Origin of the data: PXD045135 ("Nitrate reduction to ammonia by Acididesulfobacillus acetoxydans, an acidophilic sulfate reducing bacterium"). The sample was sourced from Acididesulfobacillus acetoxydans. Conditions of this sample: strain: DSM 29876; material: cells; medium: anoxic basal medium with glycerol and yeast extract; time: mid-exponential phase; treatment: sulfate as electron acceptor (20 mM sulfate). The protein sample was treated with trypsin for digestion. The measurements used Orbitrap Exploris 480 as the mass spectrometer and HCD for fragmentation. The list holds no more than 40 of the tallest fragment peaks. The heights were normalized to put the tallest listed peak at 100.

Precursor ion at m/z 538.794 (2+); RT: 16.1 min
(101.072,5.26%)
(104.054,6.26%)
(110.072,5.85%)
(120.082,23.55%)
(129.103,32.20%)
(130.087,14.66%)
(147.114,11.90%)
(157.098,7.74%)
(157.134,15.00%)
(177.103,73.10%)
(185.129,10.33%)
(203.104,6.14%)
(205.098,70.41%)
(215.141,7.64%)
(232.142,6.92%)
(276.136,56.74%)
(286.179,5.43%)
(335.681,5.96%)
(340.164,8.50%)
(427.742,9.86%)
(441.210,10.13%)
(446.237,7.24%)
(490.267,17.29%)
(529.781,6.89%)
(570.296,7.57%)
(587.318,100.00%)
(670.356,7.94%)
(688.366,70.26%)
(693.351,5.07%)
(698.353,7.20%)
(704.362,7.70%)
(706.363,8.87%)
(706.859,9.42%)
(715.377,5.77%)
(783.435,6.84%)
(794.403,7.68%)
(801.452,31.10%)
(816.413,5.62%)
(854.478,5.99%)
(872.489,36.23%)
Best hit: GFALTPNQTK
Confidence: firm, 99%
Formula: C48H77N13O15; Monoisotopic mass: 1075.5662 Da; Share of listed intensity explained: 86%; Backbone bonds with an ion: 6 of 9; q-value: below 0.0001; Protein match: Urocanate hydratase (hutU, A0A8S0W209); Location: 39-48; Measured neutral mass: 1075.573 Da; Order not fixed by the main ion series: G1-F2, N7-T9
Fragment annotation: 587.32 is b6; 177.10 is a2; 205.10 is b2; 688.37 is y6; 276.14 is b3; 872.49 is y8; 129.10 is y1-H2O; 801.45 is y7; 120.08 is Imm-F; 490.27 is b5; 157.13 is internal AL-CO; 130.09 is y1-NH3; 147.11 is y1; 185.13 is internal AL; 441.21 is internal TPNQ; 427.74 is y8-H2O++; 340.16 is internal PNQ; 670.36 is y6-H2O; 215.14 is internal LT; 570.30 is y5-NH3; 783.44 is y7-H2O; 854.48 is y8-H2O; 335.68 is y6-H2O++; 286.18 is internal ALT; 101.07 is Imm-Q